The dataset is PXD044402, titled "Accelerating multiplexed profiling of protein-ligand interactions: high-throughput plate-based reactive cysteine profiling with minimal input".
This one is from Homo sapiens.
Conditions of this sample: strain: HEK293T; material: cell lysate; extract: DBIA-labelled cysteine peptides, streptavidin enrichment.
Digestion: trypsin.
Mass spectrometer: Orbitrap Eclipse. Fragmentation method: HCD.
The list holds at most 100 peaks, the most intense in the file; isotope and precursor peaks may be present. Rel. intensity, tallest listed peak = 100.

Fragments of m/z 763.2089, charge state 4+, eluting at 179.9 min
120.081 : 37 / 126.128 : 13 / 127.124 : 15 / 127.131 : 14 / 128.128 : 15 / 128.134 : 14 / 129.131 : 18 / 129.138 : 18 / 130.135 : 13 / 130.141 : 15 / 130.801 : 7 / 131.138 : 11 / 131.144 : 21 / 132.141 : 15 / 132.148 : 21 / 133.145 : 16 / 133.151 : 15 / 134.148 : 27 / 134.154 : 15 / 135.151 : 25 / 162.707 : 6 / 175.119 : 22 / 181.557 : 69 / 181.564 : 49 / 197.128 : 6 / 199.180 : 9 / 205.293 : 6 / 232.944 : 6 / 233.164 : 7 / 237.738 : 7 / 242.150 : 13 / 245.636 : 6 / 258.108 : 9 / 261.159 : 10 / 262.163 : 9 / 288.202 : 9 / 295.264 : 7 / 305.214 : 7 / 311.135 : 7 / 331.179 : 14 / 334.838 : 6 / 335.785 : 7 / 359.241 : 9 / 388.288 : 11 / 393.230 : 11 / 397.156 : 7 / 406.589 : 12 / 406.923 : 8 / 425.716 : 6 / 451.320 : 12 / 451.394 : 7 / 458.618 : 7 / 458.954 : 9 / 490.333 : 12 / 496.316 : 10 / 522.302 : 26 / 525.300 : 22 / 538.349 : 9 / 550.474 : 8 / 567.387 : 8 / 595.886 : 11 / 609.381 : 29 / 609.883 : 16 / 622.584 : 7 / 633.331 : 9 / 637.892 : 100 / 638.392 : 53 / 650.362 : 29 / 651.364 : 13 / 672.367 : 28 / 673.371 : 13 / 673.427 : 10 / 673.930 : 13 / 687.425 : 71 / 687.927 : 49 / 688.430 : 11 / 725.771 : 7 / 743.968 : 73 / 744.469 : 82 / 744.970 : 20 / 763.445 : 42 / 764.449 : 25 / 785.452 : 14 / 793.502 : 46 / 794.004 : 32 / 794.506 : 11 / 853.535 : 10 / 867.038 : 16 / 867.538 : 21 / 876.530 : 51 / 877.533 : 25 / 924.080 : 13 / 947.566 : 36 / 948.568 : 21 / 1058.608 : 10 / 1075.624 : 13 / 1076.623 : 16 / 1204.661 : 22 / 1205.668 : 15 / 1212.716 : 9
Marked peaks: 120.081 immonium F, 126.128 tag reporter, 127.124 tag reporter, 127.131 tag reporter, 128.128 tag reporter, 128.134 tag reporter, 129.131 tag reporter, 129.138 tag reporter, 130.135 tag reporter, 130.141 tag reporter, 131.138 tag reporter, 131.144 tag reporter, 132.141 tag reporter, 132.148 tag reporter, 133.145 tag reporter, 133.151 tag reporter, 134.148 tag reporter, 134.154 tag reporter, 135.151 tag reporter, 175.119 y1, 233.164 int FL-CO, 242.150 int IQ, 258.108 int EQ, 261.159 int FL, 288.202 y2, 305.214 intact tag, 359.241 y3, 490.333 int K(tmtpro)G, 522.302 y4, 525.300 b2, 609.381 b5^2+, 609.883 b5^2+ M+1, 633.331 y5-NH3, 637.892 b6^2+, 638.392 b6^2+ M+1, 650.362 y5, 651.364 y5 M+1, 672.367 b3, 673.371 b3 M+1, 687.425 b7^2+, 687.927 b7^2+ M+1, 688.430 b7^2+ M+2, 743.968 b8^2+, 744.469 b8^2+ M+1, 744.970 b8^2+ M+2, 785.452 b4, 793.502 b9^2+, 794.004 b9^2+ M+1, 794.506 b9^2+ M+2, 867.038 b10^2+, 867.538 b10^2+ M+1, 876.530 y7, 877.533 y7 M+1, 947.566 y8, 948.568 y8 M+1, 1058.608 y9-NH3, 1075.624 y9, 1076.623 y9 M+1, 1204.661 y10, 1205.668 y10 M+1
Proposed peptide: (tmtpro)-GYFLK(tmtpro)GVLVFLEQALIQYALR
Probability correct: 99%
Lower-ranked matches: none
Molecular formula: C135[13C]14H235N29[15N]4O34
Explained intensity: 74%
Protein: Serine--tRNA ligase, cytoplasmic (SARS1, P49591)
Location: 193-213
Protein's organism: Homo sapiens
Observed mass: 3048.806 Da
Residues the ladder does not order: G1-Y2